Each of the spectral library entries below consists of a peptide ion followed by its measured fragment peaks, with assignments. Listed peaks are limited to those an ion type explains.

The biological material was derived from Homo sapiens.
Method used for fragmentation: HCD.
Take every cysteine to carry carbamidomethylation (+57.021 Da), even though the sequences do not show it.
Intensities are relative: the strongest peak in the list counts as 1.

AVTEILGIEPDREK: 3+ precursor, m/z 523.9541
129.1021 [0.163] "y1-H2O+";
130.0862 [0.073] "y1-NH3+";
143.1177 [1.000] "a2+";
147.1126 [0.091] "y1+";
171.1125 [0.342] "b2+";
199.1801 [0.103] "int IL-CO";
203.1022 [0.228] "int TE-CO";
215.1388 [0.199] "int EI-CO";
227.1744 [0.050] "int IL";
231.0970 [0.698] "int TE";
243.1332 [0.126] "int EI";
284.1957 [0.062] "int ILG";
322.6704 [0.076] "y5++";
344.1812 [0.167] "int TEI";
378.1871 [0.064] "y6-H2O++";
432.2560 [0.111] "y3+";
472.2441 [0.068] "y8++";
514.2891 [0.046] "b5+";
528.7864 [0.091] "y9++";
644.3354 [0.462] "y5+";
755.3674 [0.054] "y6-H2O+";
773.3766 [0.205] "y6+";
886.4639 [0.072] "y7+";
943.4821 [0.441] "y8+";
1056.5646 [0.203] "y9+"
Estimated confidence: 0.99

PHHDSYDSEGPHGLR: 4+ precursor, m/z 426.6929
110.0715 [0.373] "imm H";
136.0758 [1.000] "imm Y";
175.1189 [0.238] "y1+";
235.1185 [0.480] "b2+";
241.6452 [0.224] "y4++";
244.1056 [0.408] "b4++";
287.6208 [0.353] "b5++";
290.1719 [0.242] "y5++";
318.6827 [0.710] "y6++";
345.2240 [0.667] "y3+";
372.1786 [0.239] "b3+";
374.1978 [0.263] "y7-H2O++";
422.1917 [0.186] "precursor-H2O++++";
422.4427 [0.118] "precursor-H2O++++ isotope";
482.2837 [0.321] "y4+";
484.2331 [0.984] "y9++";
536.2382 [0.210] "y14+++";
536.5760 [0.345] "y14+++ isotope";
565.7607 [0.182] "y10++";
574.2366 [0.258] "b5+";
579.3353 [0.357] "y5+";
636.3533 [0.777] "y6+"
Estimated confidence: 0.99

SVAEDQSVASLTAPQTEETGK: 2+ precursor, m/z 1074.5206
129.1024 [0.093] "y1-H2O+";
159.1130 [0.182] "a2+";
187.1076 [0.214] "b2+";
201.0868 [0.173] "int AE";
204.1338 [0.084] "y2+";
226.1179 [0.103] "int PQ";
244.0923 [0.100] "int DQ";
258.1453 [0.119] "b3+";
305.1813 [0.118] "y3+";
316.1139 [0.165] "int AED";
327.1649 [0.065] "int PQT";
369.1772 [0.070] "b4-H2O+";
434.2252 [0.077] "y4+";
444.1693 [0.112] "int AEDQ";
456.2061 [0.126] "int PQTE";
484.2047 [0.107] "b5-H2O+";
563.2617 [0.093] "y5+";
585.2537 [0.140] "int PQTEE";
612.2535 [0.115] "b6-H2O+";
630.2702 [0.081] "b6+";
664.3193 [0.173] "y6+";
699.2924 [0.123] "b7-H2O+";
869.3922 [0.067] "b9-H2O+";
871.4087 [0.087] "y8-H2O+";
889.4249 [1.000] "y8+";
960.4615 [0.290] "y9+";
1061.5098 [0.312] "y10+";
1174.5909 [0.123] "y11+";
1261.6190 [0.205] "y12+";
1332.6652 [0.290] "y13+";
1431.7109 [0.088] "y14+"
Estimated confidence: 0.99